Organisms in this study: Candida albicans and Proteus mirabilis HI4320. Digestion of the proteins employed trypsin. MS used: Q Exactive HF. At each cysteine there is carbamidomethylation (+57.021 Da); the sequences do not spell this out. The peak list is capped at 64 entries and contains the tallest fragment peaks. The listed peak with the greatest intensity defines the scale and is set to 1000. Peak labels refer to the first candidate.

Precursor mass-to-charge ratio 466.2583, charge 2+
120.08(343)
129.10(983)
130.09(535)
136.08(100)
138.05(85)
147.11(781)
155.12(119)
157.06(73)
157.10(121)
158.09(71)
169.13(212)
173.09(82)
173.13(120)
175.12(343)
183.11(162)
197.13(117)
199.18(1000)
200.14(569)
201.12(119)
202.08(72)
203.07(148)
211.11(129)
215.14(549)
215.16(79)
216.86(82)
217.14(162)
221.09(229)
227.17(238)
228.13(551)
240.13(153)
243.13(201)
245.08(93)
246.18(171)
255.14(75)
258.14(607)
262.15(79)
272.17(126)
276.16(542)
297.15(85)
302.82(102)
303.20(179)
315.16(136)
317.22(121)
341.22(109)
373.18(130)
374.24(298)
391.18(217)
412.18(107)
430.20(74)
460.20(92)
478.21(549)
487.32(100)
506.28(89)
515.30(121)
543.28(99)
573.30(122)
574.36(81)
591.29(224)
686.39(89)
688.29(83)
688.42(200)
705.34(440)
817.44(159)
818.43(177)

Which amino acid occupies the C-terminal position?
Lysine, i.e. K.

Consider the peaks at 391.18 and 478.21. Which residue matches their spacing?
Spacing 87.03 -> serine (S), residue mass 87.03.

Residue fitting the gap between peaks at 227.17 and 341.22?
Observed 114.05, residue mass 114.04, matched to asparagine (N).

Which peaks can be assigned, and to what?
129.10	y(1)-H2O+
130.09	y(1)-NH3+
147.11	y(1)+
199.18	a(2)+
227.17	b(2)+
258.14	y(2)-H2O+
276.16	y(2)+
297.15	internal NLS-H2O
315.16	internal NLS
341.22	b(3)+
391.18	y(3)+
430.20	internal NLSD
460.20	y(4)-H2O+
478.21	y(4)+
591.29	y(5)+
705.34	y(6)+
818.43	y(7)+

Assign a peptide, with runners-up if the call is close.
IINLSDEK (99%)
Another precursor seems to contribute: LENSLGGIK/2 at m/z 465.77, with b(2)+ 243.13, y(3)+ 317.22, y(4)+ 374.24, y(5)+ 487.32, y(8)+ 817.44